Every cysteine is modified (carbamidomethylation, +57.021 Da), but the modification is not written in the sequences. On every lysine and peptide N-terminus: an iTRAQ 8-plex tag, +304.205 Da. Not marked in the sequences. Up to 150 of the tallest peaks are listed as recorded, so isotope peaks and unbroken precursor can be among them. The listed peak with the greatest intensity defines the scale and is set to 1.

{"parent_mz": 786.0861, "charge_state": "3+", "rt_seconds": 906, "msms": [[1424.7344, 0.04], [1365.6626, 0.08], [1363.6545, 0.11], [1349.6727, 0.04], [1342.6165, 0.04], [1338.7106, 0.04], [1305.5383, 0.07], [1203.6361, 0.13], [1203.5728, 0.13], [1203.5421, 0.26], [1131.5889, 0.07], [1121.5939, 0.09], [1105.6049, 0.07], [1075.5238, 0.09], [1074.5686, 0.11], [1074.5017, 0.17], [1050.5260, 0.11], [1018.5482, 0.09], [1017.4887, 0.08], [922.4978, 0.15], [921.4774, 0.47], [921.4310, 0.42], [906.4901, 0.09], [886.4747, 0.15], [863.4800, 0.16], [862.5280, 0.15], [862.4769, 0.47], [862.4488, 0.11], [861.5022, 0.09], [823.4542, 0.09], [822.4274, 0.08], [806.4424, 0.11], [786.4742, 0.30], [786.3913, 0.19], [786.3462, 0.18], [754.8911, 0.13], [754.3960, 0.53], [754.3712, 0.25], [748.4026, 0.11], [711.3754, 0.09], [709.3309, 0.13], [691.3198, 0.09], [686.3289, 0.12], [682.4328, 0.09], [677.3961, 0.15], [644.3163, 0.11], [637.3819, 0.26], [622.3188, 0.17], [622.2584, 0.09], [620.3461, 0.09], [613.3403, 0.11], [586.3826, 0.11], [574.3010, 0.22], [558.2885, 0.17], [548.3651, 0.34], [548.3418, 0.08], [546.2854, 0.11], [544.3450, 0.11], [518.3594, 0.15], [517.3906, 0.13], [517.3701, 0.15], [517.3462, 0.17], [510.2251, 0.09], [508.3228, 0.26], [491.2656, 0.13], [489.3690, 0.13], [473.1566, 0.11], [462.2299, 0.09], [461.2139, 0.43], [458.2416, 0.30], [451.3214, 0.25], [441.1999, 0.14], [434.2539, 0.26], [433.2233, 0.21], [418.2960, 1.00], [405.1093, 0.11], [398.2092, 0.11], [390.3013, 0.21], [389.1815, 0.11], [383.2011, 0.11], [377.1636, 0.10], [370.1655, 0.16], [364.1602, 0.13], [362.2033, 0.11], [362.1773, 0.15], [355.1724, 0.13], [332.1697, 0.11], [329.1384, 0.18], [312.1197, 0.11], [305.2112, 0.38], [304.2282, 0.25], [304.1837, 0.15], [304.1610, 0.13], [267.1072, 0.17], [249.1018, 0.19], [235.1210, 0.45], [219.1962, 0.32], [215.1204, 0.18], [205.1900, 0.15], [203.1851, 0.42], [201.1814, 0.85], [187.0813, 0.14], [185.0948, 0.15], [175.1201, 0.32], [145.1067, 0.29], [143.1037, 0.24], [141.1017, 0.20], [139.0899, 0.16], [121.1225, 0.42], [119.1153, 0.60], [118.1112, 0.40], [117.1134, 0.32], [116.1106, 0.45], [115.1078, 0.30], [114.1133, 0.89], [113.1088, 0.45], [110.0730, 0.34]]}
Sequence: LVCEDPPHELPQEGK
How sure: near certain
Formula: C89[13C]14H166N26[15N]2O32S | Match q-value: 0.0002 | Order not shown by the fragments: P7-L10, P11-Q12, E13-G14
Fragment annotation: 110.0730 imm H, 113.1088 tag reporter, 114.1133 tag reporter, 115.1078 tag reporter, 116.1106 tag reporter, 117.1134 tag reporter, 118.1112 tag reporter, 119.1153 tag reporter, 121.1225 tag reporter, 305.2112 whole tag, 332.1697 int. PPH, 364.1602 int. PHE, 390.3013 a1, 405.1093 int. CED, 418.2960 b1, 451.3214 y1, 461.2139 int. PPHE, 489.3690 a2, 517.3701 b2, 574.3010 int. PPHEL, 620.3461 y3-NH3, 637.3819 y3, 677.3961 b3, 748.4026 y4-NH3, 806.4424 b4, 862.4769 y5, 863.4800 y5 iso1, 921.4774 b5, 1338.7106 y9, 1363.6545 b9-H2O

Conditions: The specimen is from Rattus norvegicus. Conditions of this sample: strain: Sprague-Dawley; material: whole brain tissue; time: 24 h after surgery; mixed groups: cecal ligation and puncture sepsis and sham surgery. The digest was prepared with trypsin. Acquisition instrument: TripleTOF 5600.